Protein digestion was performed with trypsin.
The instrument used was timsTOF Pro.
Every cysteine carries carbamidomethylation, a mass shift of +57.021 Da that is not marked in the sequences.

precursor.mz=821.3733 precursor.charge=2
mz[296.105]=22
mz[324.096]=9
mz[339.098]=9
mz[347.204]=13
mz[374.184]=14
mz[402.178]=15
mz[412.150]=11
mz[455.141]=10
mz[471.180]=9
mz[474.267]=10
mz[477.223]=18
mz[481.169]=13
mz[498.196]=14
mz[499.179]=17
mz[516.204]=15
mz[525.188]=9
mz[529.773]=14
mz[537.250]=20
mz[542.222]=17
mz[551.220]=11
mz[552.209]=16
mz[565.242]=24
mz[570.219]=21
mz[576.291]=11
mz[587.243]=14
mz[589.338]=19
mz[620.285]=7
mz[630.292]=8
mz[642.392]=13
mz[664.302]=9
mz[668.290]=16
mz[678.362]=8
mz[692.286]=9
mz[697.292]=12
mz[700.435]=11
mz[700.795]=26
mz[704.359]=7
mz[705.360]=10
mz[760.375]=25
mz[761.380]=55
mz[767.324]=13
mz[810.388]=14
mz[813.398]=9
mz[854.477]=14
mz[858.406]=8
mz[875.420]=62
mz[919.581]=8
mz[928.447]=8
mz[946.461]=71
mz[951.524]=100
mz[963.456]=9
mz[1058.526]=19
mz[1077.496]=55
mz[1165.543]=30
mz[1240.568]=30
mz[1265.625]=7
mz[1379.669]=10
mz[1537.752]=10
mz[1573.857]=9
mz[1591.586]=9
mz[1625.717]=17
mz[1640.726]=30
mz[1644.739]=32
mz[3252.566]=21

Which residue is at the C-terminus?
Arginine (R)

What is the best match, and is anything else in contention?
AGLCYMANGDEIATR (0.99)

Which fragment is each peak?
y3 (347.204) | y5 (589.338) | y6 (704.359) | y7 (761.380) | y8 (875.420) | y9 (946.461) | y10 (1077.496) | y11 (1240.568) | y12++ (700.795) | b4 (402.178) | b5 (565.242) | b7 (767.324) | y8-NH3 (858.406) | y9-H2O (928.447) | y12-NH3++ (692.286) | a4 (374.184) | a5 (537.250) | internal CYM (455.141)

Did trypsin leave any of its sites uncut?
It has none.

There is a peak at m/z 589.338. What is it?
m/z 589.338 is due to y5, that is, the last 5 residues (EIATR), charge 1+.